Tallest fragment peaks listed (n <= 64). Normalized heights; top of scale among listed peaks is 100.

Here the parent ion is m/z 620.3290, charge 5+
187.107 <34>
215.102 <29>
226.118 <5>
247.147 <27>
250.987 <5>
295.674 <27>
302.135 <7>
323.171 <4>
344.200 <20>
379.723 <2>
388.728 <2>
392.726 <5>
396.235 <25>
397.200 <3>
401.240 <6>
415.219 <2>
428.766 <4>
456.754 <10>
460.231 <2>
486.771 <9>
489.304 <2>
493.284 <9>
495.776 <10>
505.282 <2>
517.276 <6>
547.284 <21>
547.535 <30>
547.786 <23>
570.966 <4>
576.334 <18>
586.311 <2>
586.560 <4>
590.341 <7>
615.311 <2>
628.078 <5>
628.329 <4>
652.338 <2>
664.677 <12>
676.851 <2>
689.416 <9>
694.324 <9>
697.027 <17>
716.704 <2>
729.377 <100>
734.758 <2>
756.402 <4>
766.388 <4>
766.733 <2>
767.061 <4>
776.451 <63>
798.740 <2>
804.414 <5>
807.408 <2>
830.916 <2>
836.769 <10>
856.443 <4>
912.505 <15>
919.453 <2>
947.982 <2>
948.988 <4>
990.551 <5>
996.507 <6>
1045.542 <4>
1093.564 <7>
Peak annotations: 694.32 y11^2 | 807.41 y13^2 | 570.97 y14^3 | 947.98 y16^2 | 996.51 y17^2 | 664.68 y17^3 | 697.03 y18^3 | 1093.56 y19^2 | 729.38 y19^3 | 804.41 y21^3 | 836.77 y22^3 | 396.24 b4 | 493.28 b5 | 247.15 b5^2 | 590.34 b6 | 295.67 b6^2 | 344.20 b7^2 | 392.73 b8^2 | 912.51 b9 | 456.75 b9^2 | 505.28 b10^2 | 226.12 PQ internal | 323.17 PPQ internal | 517.28 PPPPQ internal
Rank 1: RAPAPPPPQPPPPSPLIPNRTEDKEENR (prob. 0.90)
Elemental formula: C136H217N41O42
Calculated mass: 3096.6105 Da
Mass error: -0.6 ppm
Intensity explained: 50%
Protein: Protein cordon-bleu (COBL, O75128)
Measured neutral mass: 3096.609 Da

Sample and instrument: The sample comes from Homo sapiens. Digestion was done with trypsin. The fragmentation method was HCD.